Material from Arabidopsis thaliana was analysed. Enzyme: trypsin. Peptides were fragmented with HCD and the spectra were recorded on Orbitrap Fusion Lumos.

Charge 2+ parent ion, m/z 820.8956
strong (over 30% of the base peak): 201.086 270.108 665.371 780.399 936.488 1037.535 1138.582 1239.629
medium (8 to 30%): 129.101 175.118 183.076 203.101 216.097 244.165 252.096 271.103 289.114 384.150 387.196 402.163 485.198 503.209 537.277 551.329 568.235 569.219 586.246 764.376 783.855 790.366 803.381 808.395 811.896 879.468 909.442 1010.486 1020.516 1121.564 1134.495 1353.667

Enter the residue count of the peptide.
It contains 15 residues.

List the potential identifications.
[Acetyl]-ASSNTTTGVDNTFRK
Match probability: 0.99
Alternative assignments: none found

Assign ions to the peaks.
{"y4": 551.329, "y5": 665.371, "y6": 780.399, "y7": 879.468, "y8": 936.488, "y9": 1037.535, "y10": 1138.582, "y11": 1239.629, "y12": 1353.667, "y14++": 764.376, "b2": 201.086, "b4": 402.163, "b5": 503.209, "y1-H2O": 129.101, "y9-NH3": 1020.516, "y10-NH3": 1121.564, "b2-H2O": 183.076, "b3-H2O": 270.108, "b4-H2O": 384.150, "b5-H2O": 485.198, "b6-H2O": 586.246, "parent-H2O++": 811.896, "internal TT": 203.101, "internal NT": 216.097, "internal SSN-H2O": 271.103, "internal SSN": 289.114}

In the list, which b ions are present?
b2, b4 and b5.

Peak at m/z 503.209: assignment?
Ion: b5. m/z: 503.209. Corresponds to the first 5 residues (ASSNT), charge 1+.